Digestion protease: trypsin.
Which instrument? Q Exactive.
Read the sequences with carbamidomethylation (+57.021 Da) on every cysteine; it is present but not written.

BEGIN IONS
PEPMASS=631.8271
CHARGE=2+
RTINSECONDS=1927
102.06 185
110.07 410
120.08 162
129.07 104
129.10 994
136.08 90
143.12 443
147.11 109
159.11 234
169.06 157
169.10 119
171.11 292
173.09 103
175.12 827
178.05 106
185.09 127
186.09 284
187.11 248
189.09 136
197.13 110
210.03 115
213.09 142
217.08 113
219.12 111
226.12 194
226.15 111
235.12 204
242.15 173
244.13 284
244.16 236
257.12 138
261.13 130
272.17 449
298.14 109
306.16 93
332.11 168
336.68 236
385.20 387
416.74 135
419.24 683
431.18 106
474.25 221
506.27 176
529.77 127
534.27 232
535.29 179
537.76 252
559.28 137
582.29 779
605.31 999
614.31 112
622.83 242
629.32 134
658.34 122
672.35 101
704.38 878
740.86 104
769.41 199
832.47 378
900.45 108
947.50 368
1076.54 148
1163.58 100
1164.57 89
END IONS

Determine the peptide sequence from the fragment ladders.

Precursor m/z = 631.8271, charge = 2+, neutral mass = 1261.640 Da.

y-ion series, C-terminus onward, starting at 19.018 (water plus a proton):
y1 175.12: +156.10 = R
y2 306.16: +131.04 = M
y3 419.24: +113.08 = L/I
y4 534.27: +115.03 = D
y5 605.31: +71.04 = A
y6 704.38: +99.07 = V
y7 832.47: +128.09 = K
y8 947.50: +115.03 = D
y9 1076.54: +129.04 = E
y10 1163.58: +87.04 = S
MH+ exceeds the last y ion by 99.07, corresponding to V

b series, read from the N-terminus, starting from a proton (1.007):
b2 187.11: +186.10 = a gap that fits S + V (order open)
b4 431.18: +244.07 = a gap that fits D + E, or M(+15.99) + P (order open)
b5 559.28: +128.10 = K
b6 658.34: +99.06 = V

matched_peptide = VSEDKVADLMR; calculated_mass = 1261.634 Da. The steps do not tell L from I, so the letters chosen there are not shown by the ladders.

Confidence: confident, 99%
Fragment ions: y5+ = 605.31, y6+ = 704.38, y1+ = 175.12, y10++ = 582.29, y3+ = 419.24, int(VA-CO) = 143.12, y7+ = 832.47, y8+ = 947.50, int(VA) = 171.11, int(DK) = 244.13, b2+ = 187.11, precursor-H2O++ = 622.83, a2+ = 159.11, y4+ = 534.27, y8++ = 474.25, Imm-E = 102.06, int(SED) = 332.11, y9+ = 1076.54, b5+ = 559.28, int(SE-CO) = 189.09, y7++ = 416.74, y9-H2O++ = 529.77, b6+ = 658.34, b2-H2O+ = 169.10, int(SE) = 217.08, b3-H2O+ = 298.14, b4+ = 431.18, y10+ = 1163.58, y2+ = 306.16